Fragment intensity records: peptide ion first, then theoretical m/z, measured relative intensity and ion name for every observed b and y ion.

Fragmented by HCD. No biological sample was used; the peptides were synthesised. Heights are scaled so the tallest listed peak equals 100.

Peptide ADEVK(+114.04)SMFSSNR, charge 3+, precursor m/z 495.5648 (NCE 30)
175.119	11	y1
187.071	33	b2
232.117	1	y4^2+
289.162	4	y2
305.651	6	y5^2+
316.114	26	b3
376.194	29	y3
415.182	9	b4
463.226	98	y4
535.756	20	y8^2+
585.290	7	y9^2+
610.294	100	y5
649.812	2	y10^2+
657.320	3	b5
741.335	23	y6
744.352	7	b6
828.367	42	y7
875.393	6	b7
1070.505	5	y8

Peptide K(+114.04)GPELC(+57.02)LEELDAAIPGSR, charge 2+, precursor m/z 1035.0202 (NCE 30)
175.119	3	y1
300.167	6	b2
319.172	3	y3
397.219	2	b3
416.225	100	y4
526.262	8	b4
529.309	13	y5
600.346	9	y6
639.346	15	b5
671.383	22	y7
786.410	15	y8
799.377	9	b6
885.441	13	y16^2+
899.495	11	y9
912.461	6	b7
913.951	2	y17^2+
1028.537	15	y10
1041.503	6	b8
1157.580	18	y11
1170.546	5	b9
1270.664	14	y12
1283.630	4	b10
1398.657	3	b11
1430.694	26	y13
1469.694	3	b12
1540.731	6	b13
1543.778	11	y14
1653.815	9	b14
1769.874	4	y16
1826.895	2	y17

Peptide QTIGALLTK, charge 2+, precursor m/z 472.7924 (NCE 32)
147.113	23	y1
230.114	11	b2
248.160	49	y2
343.198	5	b3
358.239	7	y7^2+
361.245	23	y3
474.329	21	y4
545.366	14	y5
602.387	100	y6
715.471	33	y7
816.519	6	y8

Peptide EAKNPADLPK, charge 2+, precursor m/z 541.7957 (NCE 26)
147.113	6	y1
201.087	3	b2
244.166	60	y2
320.687	1	y6^2+
329.182	9	b3
357.250	46	y3
377.708	1	y7^2+
441.756	49	y8^2+
443.225	24	b4
472.277	6	y4
477.274	33	y9^2+
543.314	3	y5
611.315	2	b6
640.366	100	y6
726.342	19	b7
754.409	59	y7
839.426	16	b8
882.504	11	y8
936.479	2	b9

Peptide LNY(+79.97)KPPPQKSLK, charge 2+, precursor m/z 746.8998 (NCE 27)
147.113	3	y1
228.134	6	b2
260.197	2	y2
347.229	5	y3
471.164	32	b3
475.324	3	y4
599.259	39	b4
617.305	2	b10^2+
633.336	11	y10^2+
673.847	10	b11^2+
690.358	13	y11^2+
696.312	10	b5
700.435	7	y6
793.364	3	b6
797.488	16	y7
894.541	100	y8
1018.476	3	b8
1022.636	5	y9
1146.571	4	b9
1265.665	2	y10

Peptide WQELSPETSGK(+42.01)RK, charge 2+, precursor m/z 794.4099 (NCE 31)
147.113	2	y1
315.145	34	b2
444.188	29	b3
472.762	7	y8^2+
557.272	7	b4
572.820	2	y10^2+
617.373	6	y5
637.341	7	y11^2+
644.304	3	b5
701.370	8	y12^2+
718.421	9	y6
944.516	100	y8
1031.548	64	y9
1144.632	26	y10
1273.675	59	y11

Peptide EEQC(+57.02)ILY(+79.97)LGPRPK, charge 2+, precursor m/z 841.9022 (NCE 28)
147.113	10	y1
244.166	20	y2
259.092	6	b2
387.151	7	b3
497.319	28	y4
547.182	20	b4
554.341	72	y5
660.266	16	b5
667.425	51	y6
910.455	68	y7
1023.539	100	y8
1136.623	34	y9
1296.653	27	y10

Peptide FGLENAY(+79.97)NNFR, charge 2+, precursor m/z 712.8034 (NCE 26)
175.119	12	y1
205.097	21	b2
318.181	28	b3
322.187	12	y2
432.674	4	y6^2+
436.230	9	y3
447.224	25	b4
489.695	6	y7^2+
550.273	23	y4
554.216	16	y8^2+
561.267	7	b5
610.758	21	y9^2+
632.304	6	b6
639.269	11	y10^2+
793.303	82	y5
864.340	58	y6
875.333	3	b7
978.383	100	y7
989.376	2	b8
1103.419	1	b9
1107.426	38	y8
1220.510	3	y9
1250.488	1	b10
1277.531	7	y10